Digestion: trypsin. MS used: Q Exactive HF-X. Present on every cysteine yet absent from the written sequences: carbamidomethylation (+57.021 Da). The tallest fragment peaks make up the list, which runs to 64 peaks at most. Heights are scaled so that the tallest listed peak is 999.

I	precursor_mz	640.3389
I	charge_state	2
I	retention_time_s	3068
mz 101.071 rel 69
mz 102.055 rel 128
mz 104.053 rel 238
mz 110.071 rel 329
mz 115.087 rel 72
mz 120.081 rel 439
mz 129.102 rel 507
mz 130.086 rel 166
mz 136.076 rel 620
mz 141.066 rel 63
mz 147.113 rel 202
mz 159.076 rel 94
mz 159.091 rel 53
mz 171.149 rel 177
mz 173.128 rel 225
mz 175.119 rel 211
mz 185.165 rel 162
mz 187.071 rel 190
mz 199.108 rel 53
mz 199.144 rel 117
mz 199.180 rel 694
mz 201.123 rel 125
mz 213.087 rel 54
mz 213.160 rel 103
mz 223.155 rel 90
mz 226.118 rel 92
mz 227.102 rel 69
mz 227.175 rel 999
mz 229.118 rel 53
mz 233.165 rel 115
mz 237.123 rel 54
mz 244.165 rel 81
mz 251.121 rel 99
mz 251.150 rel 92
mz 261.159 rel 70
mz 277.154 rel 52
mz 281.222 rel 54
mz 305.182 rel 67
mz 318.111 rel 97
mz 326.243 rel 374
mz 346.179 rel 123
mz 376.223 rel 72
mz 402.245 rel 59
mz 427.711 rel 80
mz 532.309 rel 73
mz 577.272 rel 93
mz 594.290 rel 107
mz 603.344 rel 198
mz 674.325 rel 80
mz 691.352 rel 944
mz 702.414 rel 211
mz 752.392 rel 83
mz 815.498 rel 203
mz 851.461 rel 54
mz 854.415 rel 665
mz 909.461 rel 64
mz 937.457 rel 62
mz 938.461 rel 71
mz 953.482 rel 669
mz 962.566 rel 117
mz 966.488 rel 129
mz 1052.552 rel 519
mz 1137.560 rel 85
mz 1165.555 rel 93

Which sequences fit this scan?
GEMFLVANLGTK (prob. 99%)

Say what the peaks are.
* 147.113 = y1
* 305.182 = y3
* 532.309 = y5
* 603.344 = y6
* 702.414 = y7
* 815.498 = y8
* 962.566 = y9
* 187.071 = b2
* 318.111 = b3
* 129.102 = y1-H2O
* 130.086 = y1-NH3
* 159.076 = a2
* 102.055 = imm. E
* 104.053 = imm. M
* 120.081 = imm. F

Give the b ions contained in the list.
b2 and b3.